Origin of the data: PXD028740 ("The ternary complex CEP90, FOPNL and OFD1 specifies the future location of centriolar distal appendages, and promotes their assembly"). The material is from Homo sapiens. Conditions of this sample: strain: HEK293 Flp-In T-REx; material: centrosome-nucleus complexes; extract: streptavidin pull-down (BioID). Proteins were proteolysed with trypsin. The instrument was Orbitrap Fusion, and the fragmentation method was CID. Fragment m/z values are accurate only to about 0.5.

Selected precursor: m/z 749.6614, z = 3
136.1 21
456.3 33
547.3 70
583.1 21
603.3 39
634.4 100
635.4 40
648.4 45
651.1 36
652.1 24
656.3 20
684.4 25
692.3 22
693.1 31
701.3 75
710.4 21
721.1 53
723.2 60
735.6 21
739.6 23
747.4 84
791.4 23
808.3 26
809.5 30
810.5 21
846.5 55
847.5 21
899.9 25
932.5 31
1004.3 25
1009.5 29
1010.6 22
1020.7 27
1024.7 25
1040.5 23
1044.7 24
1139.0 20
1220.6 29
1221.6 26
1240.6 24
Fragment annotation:
immonium Y	136.1
y6	547.3
y7	634.4
y7 13C	635.4
b12-H2O++	692.3
b12++	701.3
y8	747.4
b7-NH3	791.4
b7	808.3
y9	846.5
y9 13C	847.5
y10	1009.5
y10 13C	1010.6
Possible peptides:
1) AC(cam)QVDFSPDMSYVISGDGNGK (probable, 90%)
Molecular formula: C94H143N25O35S2; Calculated mass: 2245.9620 Da; Matched intensity: 43%; Source protein: Pre-mRNA-processing factor 17 (CDC40, O60508); Observed mass: 2245.962 Da; Specificity: one end was not made by the enzyme; Order not shown by the fragments: A1-S7, P8-S11, G16-K21